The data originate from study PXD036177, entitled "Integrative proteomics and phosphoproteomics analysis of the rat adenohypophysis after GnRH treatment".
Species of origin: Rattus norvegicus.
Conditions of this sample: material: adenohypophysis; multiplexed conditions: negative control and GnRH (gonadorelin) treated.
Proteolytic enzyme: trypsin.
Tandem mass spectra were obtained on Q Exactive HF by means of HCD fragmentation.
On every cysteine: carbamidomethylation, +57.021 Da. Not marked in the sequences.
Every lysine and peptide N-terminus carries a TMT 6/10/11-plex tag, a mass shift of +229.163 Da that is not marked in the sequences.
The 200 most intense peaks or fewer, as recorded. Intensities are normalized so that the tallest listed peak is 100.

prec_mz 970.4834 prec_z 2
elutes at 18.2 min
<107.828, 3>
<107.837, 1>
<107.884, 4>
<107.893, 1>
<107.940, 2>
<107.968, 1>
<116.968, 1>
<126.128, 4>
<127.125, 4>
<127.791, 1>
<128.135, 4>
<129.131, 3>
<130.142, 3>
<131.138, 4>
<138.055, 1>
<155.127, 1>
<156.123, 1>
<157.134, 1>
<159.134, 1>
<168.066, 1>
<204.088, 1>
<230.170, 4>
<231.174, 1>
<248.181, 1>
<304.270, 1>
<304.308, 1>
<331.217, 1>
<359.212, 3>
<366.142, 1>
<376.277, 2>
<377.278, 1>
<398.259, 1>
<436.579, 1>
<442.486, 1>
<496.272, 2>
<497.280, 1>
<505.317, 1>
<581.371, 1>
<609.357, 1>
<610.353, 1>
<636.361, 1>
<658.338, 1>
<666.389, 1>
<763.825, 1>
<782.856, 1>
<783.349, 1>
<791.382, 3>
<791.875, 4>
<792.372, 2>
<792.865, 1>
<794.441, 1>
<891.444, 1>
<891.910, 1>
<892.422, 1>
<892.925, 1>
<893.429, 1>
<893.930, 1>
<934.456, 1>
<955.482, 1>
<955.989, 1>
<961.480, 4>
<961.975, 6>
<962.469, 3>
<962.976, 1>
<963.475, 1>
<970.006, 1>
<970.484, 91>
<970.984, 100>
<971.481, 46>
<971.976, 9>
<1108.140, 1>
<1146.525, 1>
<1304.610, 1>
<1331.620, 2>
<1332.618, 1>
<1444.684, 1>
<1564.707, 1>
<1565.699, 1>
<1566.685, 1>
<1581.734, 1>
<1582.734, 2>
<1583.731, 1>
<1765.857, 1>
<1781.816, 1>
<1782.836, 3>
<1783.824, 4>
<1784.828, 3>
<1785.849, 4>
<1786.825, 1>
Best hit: EHLGQGSSQEMEK and a sodium ion in place of a proton (+21.982 Da), position not fixed by the fragments, probable, 90%
Taxon: Rattus norvegicus; Precursor neutral mass: 1938.952 Da
Assignments: y1 = 376.28; y2 = 505.32; y3 = 636.36; y8 = 1146.53; y10 = 1331.62; y11 = 1444.68; y12 = 1581.73; y12 2+ = 791.38; b1 = 359.21; b2 = 496.27; b3 = 609.36; b4 = 666.39; b5 = 794.44; b10 = 1304.61; b12 = 1564.71; b12 2+ = 782.86; a1 = 331.22; a3 = 581.37; parent-H2O 2+ = 961.48; parent-NH3 2+ = 961.98; parent 2+ = 970.48; tag ion = 230.17; tag reporter = 126.13; tag reporter = 127.13; tag reporter = 128.14; tag reporter = 129.13; tag reporter = 130.14; tag reporter = 131.14; tag ion 13C = 231.17; y1 13C = 377.28; b2 13C = 497.28; parent-NH3 2+ 13C = 962.47; parent-NH3 2+ 13C2 = 962.98; parent-NH3 2+ 13C3 = 963.48; parent 2+ 13C = 970.98; parent 2+ 13C2 = 971.48; parent 2+ 13C3 = 971.98; y10 13C = 1332.62; b12 13C = 1565.70; y12 13C = 1582.73; y12 13C2 = 1583.73